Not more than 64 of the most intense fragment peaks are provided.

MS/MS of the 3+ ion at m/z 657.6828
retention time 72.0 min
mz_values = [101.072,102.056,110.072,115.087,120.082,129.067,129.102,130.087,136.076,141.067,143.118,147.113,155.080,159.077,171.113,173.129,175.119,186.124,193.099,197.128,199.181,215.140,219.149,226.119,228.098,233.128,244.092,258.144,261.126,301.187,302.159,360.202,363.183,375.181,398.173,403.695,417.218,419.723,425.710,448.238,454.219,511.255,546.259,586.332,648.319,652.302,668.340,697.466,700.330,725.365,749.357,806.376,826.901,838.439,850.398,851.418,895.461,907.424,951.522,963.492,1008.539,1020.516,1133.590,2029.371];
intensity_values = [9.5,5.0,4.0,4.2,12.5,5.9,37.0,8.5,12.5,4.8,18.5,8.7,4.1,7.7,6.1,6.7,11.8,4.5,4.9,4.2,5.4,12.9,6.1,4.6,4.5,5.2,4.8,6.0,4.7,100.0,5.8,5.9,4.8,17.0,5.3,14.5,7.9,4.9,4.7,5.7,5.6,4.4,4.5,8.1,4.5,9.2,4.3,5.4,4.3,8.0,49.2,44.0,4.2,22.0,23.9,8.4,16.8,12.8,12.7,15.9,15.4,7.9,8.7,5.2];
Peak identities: 175.119 -> y1+ +R | 360.202 -> y3+ +GQ | 652.302 -> y5+ +YE | 749.357 -> y6+ +P | 375.181 -> y6++ | 850.398 -> y7+ +T | 425.710 -> y7++ | 963.492 -> y8+ +I | 1133.590 -> y10+ +GI | 129.067 -> b2+ +AG | 725.365 -> b7+ | 363.183 -> b7++ | 838.439 -> b8+ +I | 419.723 -> b8++ | 895.461 -> b9+ +G | 448.238 -> b9++ | 1008.539 -> b10+ +I | 101.072 -> a2+ | 102.056 -> imm(E) | 136.076 -> imm(Y)
Proposed peptide: AGAKPD[Carbamidomethyl]QIGIITPYEGQR
Certainty: possible, 50%
Other possibilities: AGAK[Carbamidomethyl]PDQIGIITPYEGQR (unlikely, 10%); [Carbamidomethyl]-AGAKPDQIGIITPYEGQR (unlikely, 5%)
Observed mass: 1970.027 Da

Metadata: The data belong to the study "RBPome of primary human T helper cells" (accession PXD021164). Source species: Homo sapiens. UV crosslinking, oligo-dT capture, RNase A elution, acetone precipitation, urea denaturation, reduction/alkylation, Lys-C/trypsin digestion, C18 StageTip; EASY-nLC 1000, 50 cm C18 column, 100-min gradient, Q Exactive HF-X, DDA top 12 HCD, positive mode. The sample: material: CD4+ T helper cells (TH0 culture); treatment: UV crosslinking; extract: oligo-dT RNA interactome capture eluate, RNase treated. Enzymatic digestion was performed using trypsin. Fragmentation | HCD.